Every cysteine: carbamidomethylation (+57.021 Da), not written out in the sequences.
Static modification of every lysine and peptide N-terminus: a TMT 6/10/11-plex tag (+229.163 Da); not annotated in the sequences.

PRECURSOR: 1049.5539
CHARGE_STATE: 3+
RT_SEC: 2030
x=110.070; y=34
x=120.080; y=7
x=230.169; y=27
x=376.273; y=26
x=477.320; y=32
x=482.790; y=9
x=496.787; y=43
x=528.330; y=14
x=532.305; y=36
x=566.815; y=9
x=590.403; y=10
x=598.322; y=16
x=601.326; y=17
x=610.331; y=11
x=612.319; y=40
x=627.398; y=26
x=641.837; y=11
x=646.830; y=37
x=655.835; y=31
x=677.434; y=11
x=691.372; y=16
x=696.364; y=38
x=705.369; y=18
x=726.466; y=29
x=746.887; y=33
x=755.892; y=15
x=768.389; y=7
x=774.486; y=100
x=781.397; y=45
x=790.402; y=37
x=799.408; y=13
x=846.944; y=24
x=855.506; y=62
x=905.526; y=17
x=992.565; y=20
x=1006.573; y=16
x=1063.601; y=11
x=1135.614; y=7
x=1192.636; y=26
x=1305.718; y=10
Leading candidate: GLQVVEHACSVTSLMLGETMPSITK [0.99]
Modifications: only the fixed ones | Chemical formula: C130[13C]8H234N32[15N]2O42S3 | Monoisotopic mass: 3145.6591 Da | Precursor mass error: -6.1 ppm | Matched intensity: 85% | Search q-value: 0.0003 | Precursor neutral mass: 3145.640 Da
What each peak is:
110.07	H immonium
230.17	intact tag
376.27	y1
477.32	y2
496.79	b7^2
528.33	b3
532.31	b8^2
590.40	y3
612.32	b9^2
627.40	b4
646.83	b10-H2O^2
655.84	b10^2
677.43	y4
696.36	b11-H2O^2
705.37	b11^2
726.47	b5
746.89	b12-H2O^2
755.89	b12^2
774.49	y5
790.40	b13-H2O^2
799.41	b13^2
846.94	b14-H2O^2
855.51	b6
905.53	y6
992.57	b7
1006.57	y7
1063.60	b8
1135.61	y8
1192.64	y9
1305.72	y10

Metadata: Proteins were digested with trypsin. Ion dissociation was performed by HCD.